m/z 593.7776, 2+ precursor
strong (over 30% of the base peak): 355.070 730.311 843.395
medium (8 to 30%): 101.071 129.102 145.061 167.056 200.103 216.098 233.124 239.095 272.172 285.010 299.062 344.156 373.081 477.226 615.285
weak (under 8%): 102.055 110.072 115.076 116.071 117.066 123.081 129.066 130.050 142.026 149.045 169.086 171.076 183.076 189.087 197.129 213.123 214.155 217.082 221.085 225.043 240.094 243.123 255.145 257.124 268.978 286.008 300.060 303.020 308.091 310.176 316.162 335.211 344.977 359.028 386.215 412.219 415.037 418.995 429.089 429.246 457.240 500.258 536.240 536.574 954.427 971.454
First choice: SGAQIDDNNPR
Match confidence: 0.99
Modified residues: none
Matched intensity: 35%
Backbone bonds with an ion: 8 of 10
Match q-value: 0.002
Protein: Dihydropyrimidinase-related protein 1 (Crmp1, P97427)
Organism: Mus musculus
Observed mass: 1185.541 Da
Annotation:
mz,ion
272.17,y2+
386.22,y3+
500.26,y4+
615.29,y5+
730.31,y6+
843.40,y7+
971.45,y8+
145.06,b2+
216.10,b3+
344.16,b4+
457.24,b5+
255.15,y2-NH3+
954.43,y8-NH3+
477.23,y8-H2O++
117.07,a2+
316.16,a4+
429.25,a5+
257.12,GAQ internal
101.07,imm Q

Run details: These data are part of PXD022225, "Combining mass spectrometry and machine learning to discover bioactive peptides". The sample was obtained from Mus musculus. Sample conditions: material: brain; strain: C57BL/KS; genotype: Lepr db/+; health: lean control; time: age 15 weeks. The peptides were not produced by a protease digestion step. Precursor fragmentation: HCD.